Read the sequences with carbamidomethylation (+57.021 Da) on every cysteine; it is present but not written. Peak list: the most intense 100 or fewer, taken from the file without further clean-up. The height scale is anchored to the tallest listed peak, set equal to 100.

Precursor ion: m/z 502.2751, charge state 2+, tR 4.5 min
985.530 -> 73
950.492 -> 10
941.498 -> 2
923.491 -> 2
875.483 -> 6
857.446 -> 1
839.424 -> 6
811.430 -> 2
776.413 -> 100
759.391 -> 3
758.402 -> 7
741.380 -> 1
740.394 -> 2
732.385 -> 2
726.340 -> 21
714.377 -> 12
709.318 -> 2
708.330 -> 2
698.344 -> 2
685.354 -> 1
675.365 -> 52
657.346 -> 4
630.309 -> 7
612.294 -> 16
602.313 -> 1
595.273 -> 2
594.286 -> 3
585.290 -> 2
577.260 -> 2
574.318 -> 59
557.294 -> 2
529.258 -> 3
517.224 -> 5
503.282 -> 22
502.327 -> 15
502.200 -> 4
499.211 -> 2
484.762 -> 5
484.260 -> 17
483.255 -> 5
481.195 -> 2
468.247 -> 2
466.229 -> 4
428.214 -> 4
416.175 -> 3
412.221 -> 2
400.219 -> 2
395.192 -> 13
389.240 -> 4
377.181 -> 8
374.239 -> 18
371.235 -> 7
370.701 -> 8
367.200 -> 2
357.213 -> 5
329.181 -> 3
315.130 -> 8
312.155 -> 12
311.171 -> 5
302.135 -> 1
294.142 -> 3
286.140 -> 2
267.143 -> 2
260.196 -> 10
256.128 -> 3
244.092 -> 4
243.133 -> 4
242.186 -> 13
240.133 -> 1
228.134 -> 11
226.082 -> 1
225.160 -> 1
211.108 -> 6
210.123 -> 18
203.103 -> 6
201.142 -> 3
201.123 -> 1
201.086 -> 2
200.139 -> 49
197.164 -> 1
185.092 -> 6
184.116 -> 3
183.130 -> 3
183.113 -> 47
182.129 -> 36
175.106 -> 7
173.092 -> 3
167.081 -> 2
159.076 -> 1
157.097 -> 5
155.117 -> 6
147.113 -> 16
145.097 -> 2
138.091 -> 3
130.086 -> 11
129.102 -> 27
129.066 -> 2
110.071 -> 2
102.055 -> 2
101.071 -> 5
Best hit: QVTTAENLK
Probability correct: 99%
Close rivals: -
Modifications: none | Monoisotopic mass: 1002.5346 Da | Error: +1.1 ppm | Matched intensity: 65% | Bonds covered: 7 of 8 | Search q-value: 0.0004 | Measured neutral mass: 1002.536 Da | Stretches of unproven order: A5-E6
What each peak is:
776.413,y7
574.318,y5
675.365,y6
200.139,a2
183.113,int VT-H2O
129.102,y1-H2O
726.340,b7-H2O
210.123,b2-H2O
374.239,y3
147.113,y1
612.294,b6-H2O
242.186,y2-H2O
312.155,b3-NH3
228.134,b2
130.086,y1-NH3
260.196,y2
315.130,int AEN
175.106,int TT-CO
758.402,y7-H2O
630.309,b6
185.092,int TT-H2O
875.483,y8
203.103,int TT
211.108,b2-NH3
839.424,b8-H2O
311.171,b3-H2O
483.255,b5-H2O
357.213,y3-NH3
101.071,a1
428.214,int AENL
244.092,int EN
759.391,y7-NH3
201.142,a2 iso1
173.092,int TA
416.175,int TAEN
329.181,b3
184.116,int VT-H2O iso1
412.221,b4-H2O
145.097,int TA-CO
557.294,y5-NH3
102.055,E immonium
201.086,int AE
302.135,int TAE
201.123,int VT
226.082,int EN-H2O
602.313,a6

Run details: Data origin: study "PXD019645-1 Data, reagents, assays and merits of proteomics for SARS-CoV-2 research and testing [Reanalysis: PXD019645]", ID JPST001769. Proteolysis: trypsin. Source instrument: Orbitrap Fusion Lumos.